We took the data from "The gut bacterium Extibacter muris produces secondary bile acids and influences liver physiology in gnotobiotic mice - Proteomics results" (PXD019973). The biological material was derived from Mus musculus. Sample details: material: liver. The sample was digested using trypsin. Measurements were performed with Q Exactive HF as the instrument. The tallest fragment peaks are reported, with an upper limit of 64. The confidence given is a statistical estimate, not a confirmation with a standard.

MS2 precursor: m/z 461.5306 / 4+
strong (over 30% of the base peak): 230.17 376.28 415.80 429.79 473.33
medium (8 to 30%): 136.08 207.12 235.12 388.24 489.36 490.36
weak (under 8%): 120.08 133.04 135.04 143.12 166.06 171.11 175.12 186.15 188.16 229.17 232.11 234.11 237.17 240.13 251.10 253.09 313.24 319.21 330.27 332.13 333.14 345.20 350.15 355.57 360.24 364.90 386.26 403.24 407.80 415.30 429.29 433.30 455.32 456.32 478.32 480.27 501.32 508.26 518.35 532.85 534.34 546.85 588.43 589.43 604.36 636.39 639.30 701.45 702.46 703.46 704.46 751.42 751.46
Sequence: [+229.1629]-GTLK[+229.1629]PHDYPK[+229.1629]
How sure: 99%
Protein: Phytanoyl-CoA dioxygenase, peroxisomal (Phyh, O35386)
Position in protein: 215-224
Measured neutral mass: 1842.093 Da
Residues whose order the peaks leave open: G1-T2
Peak labels: immonium Y = 136.08, internal PH-CO = 207.12, intact tag = 230.17, internal PH = 235.12, y2²⁺ = 237.17, internal HD = 253.09, internal PHD = 350.15, a2 = 360.24, b6³⁺ = 364.90, y1 = 376.28, b2 = 388.24, b7³⁺ = 403.24, b4²⁺ = 429.79, y2-H2O = 455.32, y2 = 473.33, b5²⁺ = 478.32, b3 = 501.32, b6²⁺ = 546.85, b7²⁺ = 604.36, y3 = 636.39, y4 = 751.42